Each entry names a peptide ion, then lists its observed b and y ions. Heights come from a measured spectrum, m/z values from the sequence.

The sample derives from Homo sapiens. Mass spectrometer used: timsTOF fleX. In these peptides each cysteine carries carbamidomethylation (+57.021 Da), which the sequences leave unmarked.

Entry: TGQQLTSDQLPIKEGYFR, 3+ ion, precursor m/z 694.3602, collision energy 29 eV
415.19 : 0.34 "b4+"
528.28 : 0.69 "b5+"
542.27 : 0.30 "y4+"
625.85 : 0.09 "y10++"
671.31 : 0.61 "y5+"
683.36 : 0.62 "y11++"
726.88 : 0.50 "y12++"
777.40 : 0.50 "y13++"
799.41 : 0.41 "y6+"
831.38 : 0.17 "b8+"
833.94 : 1.00 "y14++"
897.97 : 0.68 "y15++"
959.44 : 0.33 "b9+"
1009.55 : 0.09 "y8+"

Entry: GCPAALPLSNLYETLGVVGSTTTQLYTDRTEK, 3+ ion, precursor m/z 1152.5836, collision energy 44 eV
386.15 : 0.37 "b4+"
457.19 : 0.89 "b5+"
533.30 : 0.12 "y4+"
570.27 : 1.00 "b6+"
577.30 : 0.45 "y9++"
648.33 : 0.26 "y5+"
667.32 : 0.68 "b7+"
780.41 : 0.57 "b8+"
867.44 : 0.30 "b9+"
981.48 : 0.10 "b10+"
985.02 : 0.63 "y18++"
1035.54 : 0.71 "y19++"
1100.06 : 0.57 "y20++"
1153.58 : 0.63 "y9+"
1295.16 : 0.86 "y23++"
1443.74 : 0.88 "y26++"
1500.28 : 0.44 "y27++"
1535.80 : 0.56 "y28++"
1619.85 : 0.48 "y30++"

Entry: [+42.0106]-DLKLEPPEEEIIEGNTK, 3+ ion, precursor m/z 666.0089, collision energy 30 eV
547.27 : 0.85 "b9++"
611.80 : 0.86 "b10++"
661.35 : 0.20 "y6+"
668.34 : 1.00 "b11++"
774.44 : 0.66 "y7+"
789.40 : 0.68 "b13++"
835.46 : 0.55 "b7+"
863.45 : 0.40 "y15++"
903.48 : 0.57 "y8+"
964.50 : 0.25 "b8+"
1032.52 : 0.50 "y9+"
1093.54 : 0.09 "b9+"
1161.56 : 0.56 "y10+"
1222.58 : 0.09 "b10+"

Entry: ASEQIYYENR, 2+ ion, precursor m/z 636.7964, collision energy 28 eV
288.12 : 0.73 "b3+"
416.18 : 0.69 "b4+"
581.27 : 1.00 "y4+"
744.33 : 0.48 "y5+"
855.39 : 0.40 "b7+"
857.42 : 0.39 "y6+"

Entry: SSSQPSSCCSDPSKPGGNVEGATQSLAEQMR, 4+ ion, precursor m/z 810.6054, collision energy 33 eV
574.25 : 0.85 "b6+"
634.30 : 1.00 "y5+"
747.38 : 0.56 "y6+"
821.31 : 0.71 "b8+"
834.41 : 0.83 "y7+"
962.47 : 0.68 "y8+"
1024.92 : 0.79 "b20++"
1063.52 : 0.13 "y9+"

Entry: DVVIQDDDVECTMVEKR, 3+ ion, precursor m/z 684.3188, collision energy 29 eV
432.26 : 0.35 "y3+"
691.31 : 0.38 "y11++"
748.82 : 0.56 "y12++"
763.41 : 0.24 "y6+"
812.85 : 1.00 "y13++"
869.39 : 0.19 "y14++"
918.93 : 0.58 "y15++"

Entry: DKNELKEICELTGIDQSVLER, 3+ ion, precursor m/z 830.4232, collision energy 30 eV
417.25 : 0.47 "y3+"
559.30 : 0.84 "y10++"
565.78 : 0.55 "b9++"
600.30 : 0.52 "b5+"
603.35 : 0.29 "y5+"
630.30 : 0.86 "b10++"
680.36 : 0.38 "y12++"
686.84 : 0.87 "b11++"
728.39 : 0.85 "b6+"
731.40 : 0.12 "y6+"
737.37 : 1.00 "b12++"
765.88 : 0.39 "b13++"
846.43 : 0.48 "y7+"
879.93 : 0.12 "b15++"
943.96 : 0.67 "b16++"
959.52 : 0.11 "y8+"
970.52 : 0.84 "b8+"
1016.54 : 0.59 "y9+"
1037.01 : 0.46 "b18++"
1066.55 : 0.36 "y18++"
1117.58 : 0.51 "y10+"
1123.57 : 0.52 "y19++"
1230.67 : 0.25 "y11+"

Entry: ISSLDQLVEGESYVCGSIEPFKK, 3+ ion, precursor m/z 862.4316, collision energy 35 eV
275.21 : 0.25 "y2+"
401.24 : 0.46 "b4+"
516.27 : 0.49 "b5+"
648.37 : 0.64 "y5+"
707.86 : 0.19 "y12++"
757.41 : 0.44 "b7+"
772.38 : 0.47 "y13++"
800.89 : 0.74 "y14++"
856.48 : 0.19 "b8+"
865.41 : 0.19 "y15++"
914.94 : 0.85 "y16++"
971.48 : 0.43 "y17++"
985.52 : 0.36 "b9+"
1035.51 : 0.74 "y18++"
1065.54 : 0.19 "y9+"
1093.03 : 1.00 "y19++"
1149.57 : 0.33 "y20++"
1193.09 : 0.39 "y21++"
1236.60 : 0.41 "y22++"
1600.77 : 0.08 "y14+"

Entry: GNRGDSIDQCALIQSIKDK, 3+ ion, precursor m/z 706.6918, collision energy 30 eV
416.25 : 0.98 "y7++"
472.79 : 0.59 "y8++"
500.22 : 0.78 "b5+"
503.32 : 0.49 "y4+"
552.23 : 1.00 "b10++"
587.25 : 0.17 "b6+"
587.75 : 0.11 "b11++"
590.35 : 0.23 "y5+"
644.29 : 0.44 "b12++"
652.36 : 0.72 "y11++"
700.34 : 0.84 "b7+"
700.83 : 0.64 "b13++"
709.87 : 0.74 "y12++"
718.41 : 0.45 "y6+"
809.93 : 0.72 "y14++"
815.36 : 0.36 "b8+"
831.49 : 0.23 "y7+"
943.42 : 0.34 "b9+"
944.58 : 0.50 "y8+"
1015.61 : 0.41 "y9+"
1103.45 : 0.39 "b10+"
1174.49 : 0.55 "b11+"
1175.65 : 0.55 "y10+"
1287.57 : 0.33 "b12+"

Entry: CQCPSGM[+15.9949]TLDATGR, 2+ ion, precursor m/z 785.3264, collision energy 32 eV
232.14 : 0.96 "y2+"
289.10 : 0.70 "b2+"
404.23 : 0.63 "y4+"
449.13 : 0.94 "b3+"
519.25 : 0.69 "y5+"
632.34 : 0.12 "y6+"
633.21 : 0.55 "b5+"
690.23 : 1.00 "b6+"
733.38 : 0.52 "y7+"
837.27 : 0.12 "b7+"
880.42 : 0.61 "y8+"
937.44 : 0.63 "y9+"
1024.47 : 0.29 "y10+"
1121.53 : 0.57 "y11+"
1166.43 : 0.44 "b10+"
1281.56 : 0.32 "y12+"

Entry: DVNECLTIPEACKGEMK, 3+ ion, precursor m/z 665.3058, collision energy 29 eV
458.19 : 0.24 "b4+"
525.24 : 0.44 "y9++"
581.78 : 0.30 "y10++"
592.31 : 0.06 "y5+"
618.22 : 0.21 "b5+"
632.31 : 0.35 "y11++"
688.85 : 0.42 "y12++"
731.30 : 0.19 "b6+"
752.34 : 0.06 "y6+"
768.86 : 0.38 "y13++"
823.38 : 0.19 "y7+"
832.35 : 0.13 "b7+"
833.39 : 0.38 "y14++"
890.41 : 1.00 "y15++"
945.43 : 0.37 "b8+"
952.42 : 0.13 "y8+"
1049.48 : 0.18 "y9+"
1263.61 : 0.10 "y11+"